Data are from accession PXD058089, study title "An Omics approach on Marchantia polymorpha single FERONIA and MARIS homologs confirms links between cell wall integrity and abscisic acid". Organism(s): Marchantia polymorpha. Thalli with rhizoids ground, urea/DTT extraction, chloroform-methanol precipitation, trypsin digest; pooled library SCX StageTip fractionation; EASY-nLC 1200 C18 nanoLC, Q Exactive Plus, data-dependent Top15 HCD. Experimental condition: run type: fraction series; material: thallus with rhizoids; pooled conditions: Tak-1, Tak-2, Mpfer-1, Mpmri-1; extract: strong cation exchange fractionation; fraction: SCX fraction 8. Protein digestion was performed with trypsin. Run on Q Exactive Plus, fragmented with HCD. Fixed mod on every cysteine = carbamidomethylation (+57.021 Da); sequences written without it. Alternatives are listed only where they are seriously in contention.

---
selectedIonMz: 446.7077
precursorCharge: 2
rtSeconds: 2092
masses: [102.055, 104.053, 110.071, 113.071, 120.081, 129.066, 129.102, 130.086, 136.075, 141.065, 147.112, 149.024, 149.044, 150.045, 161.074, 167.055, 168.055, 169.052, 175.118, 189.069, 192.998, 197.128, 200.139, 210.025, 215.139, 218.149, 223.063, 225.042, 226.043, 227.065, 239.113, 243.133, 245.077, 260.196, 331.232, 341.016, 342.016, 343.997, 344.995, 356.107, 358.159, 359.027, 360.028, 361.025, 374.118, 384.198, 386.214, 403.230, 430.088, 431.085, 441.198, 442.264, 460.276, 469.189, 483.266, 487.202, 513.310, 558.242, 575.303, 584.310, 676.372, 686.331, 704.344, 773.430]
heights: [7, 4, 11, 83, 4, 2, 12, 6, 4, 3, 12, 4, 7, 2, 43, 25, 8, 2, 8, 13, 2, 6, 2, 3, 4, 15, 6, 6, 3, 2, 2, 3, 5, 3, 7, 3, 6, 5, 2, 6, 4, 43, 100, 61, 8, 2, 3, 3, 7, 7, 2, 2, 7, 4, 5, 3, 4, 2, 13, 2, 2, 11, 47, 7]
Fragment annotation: y6 = 704.344 | a2 = 161.074 | y2 = 218.149 | b2 = 189.069 | y5 = 575.303 | y1 = 147.112 | y1-H2O = 129.102 | y6-H2O = 686.331 | int(EDE) = 374.118 | y4 = 460.276 | y3 = 331.232 | imm E = 102.055 | int(EDE-H2O) = 356.107 | y1-NH3 = 130.086 | imm M = 104.053 | int(DEL) = 358.159 | int(EDEL) = 487.202 | y2-H2O = 200.139 | y4-H2O = 442.264
Possible peptides:
* GMEDELAK (99%)
Modified residues: none | Formula: C36H61N9O15S | Error: +0.1 ppm | Share of listed intensity explained: 32% | Backbone bonds with an ion: 6 of 7 | Residues the ladder does not order: G1-M2